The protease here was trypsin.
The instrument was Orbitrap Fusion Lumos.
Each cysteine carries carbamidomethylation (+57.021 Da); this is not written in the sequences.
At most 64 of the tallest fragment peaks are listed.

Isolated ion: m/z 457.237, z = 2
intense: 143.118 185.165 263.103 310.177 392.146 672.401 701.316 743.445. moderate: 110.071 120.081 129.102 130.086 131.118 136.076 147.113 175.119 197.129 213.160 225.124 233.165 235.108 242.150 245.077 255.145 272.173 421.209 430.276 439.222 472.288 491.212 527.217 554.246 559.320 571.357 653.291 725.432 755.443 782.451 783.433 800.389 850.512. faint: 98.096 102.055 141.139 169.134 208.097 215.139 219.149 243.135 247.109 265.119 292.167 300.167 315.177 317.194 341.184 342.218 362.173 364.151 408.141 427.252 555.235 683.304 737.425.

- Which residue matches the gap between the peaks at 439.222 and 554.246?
  Taking the difference yields 115.024, in agreement with aspartate (D), residue mass 115.027.

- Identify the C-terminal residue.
  K (lysine).

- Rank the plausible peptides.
  LVFDEYK [99%]

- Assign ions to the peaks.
  147.113,y(1)
310.177,y(2)
439.222,y(3)
554.246,y(4)
701.316,y(5)
800.389,y(6)
213.160,b(2)
129.102,y(1)-H2O
130.086,y(1)-NH3
292.167,y(2)-H2O
421.209,y(3)-H2O
683.304,y(5)-H2O
342.218,b(3)-H2O
185.165,a(2)
362.173,internal-VFD
392.146,internal-FDE
408.141,internal-DEY
491.212,internal-VFDE
102.055,immonium E
120.081,immonium F
136.076,immonium Y
Probably mixed in: LQLEIAAR [z=2] - y(1) 175.119, b(2) 242.150, y(3) 317.194, y(4) 430.276, y(5) 559.320, y(6) 672.401